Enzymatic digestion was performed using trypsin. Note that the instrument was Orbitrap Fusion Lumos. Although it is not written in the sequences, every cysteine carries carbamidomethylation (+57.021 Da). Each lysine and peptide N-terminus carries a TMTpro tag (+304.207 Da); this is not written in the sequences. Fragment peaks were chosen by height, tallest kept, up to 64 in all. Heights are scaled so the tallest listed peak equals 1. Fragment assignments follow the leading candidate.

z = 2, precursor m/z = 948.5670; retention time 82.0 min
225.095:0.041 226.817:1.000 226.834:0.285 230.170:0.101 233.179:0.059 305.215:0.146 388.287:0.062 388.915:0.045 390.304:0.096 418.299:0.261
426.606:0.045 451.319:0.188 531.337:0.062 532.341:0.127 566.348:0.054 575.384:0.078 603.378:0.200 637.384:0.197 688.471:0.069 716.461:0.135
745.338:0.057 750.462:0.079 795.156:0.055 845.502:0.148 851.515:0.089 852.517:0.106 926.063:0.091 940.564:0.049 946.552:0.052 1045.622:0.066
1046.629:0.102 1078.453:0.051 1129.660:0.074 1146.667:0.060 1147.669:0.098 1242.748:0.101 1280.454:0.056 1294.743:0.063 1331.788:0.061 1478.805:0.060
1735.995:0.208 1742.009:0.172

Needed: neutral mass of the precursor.
Evaluating 2 × (m/z − 1.00728) gives 1895.119 Da.

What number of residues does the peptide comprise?
Residues: 12.

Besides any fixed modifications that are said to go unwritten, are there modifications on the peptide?
Yes. Present: formylation on S11.

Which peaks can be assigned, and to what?
y1 +K 451.32 | y2 +S[Formyl] 566.35 | y3 +A 637.38 | y4 +I 750.46 | y5 +T 851.52 | b1 +I 418.30 | b2 +N 532.34 | b3 +A 603.38 | b4 +L 716.46 | b5 +E 845.50 | b6 +T 946.55 | b7 +V 1045.62 | b8 +T 1146.67 | a1 390.30 | a3 575.38 | a4 688.47 | tag ion 305.22

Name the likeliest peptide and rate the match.
INALETVTIAS[Formyl]K
ID confidence: highly likely, 90%

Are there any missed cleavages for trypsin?
None present.

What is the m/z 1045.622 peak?
The peak at m/z 1045.622 belongs to b7, i.e. the first 7 residues (INALETV), charge 1+.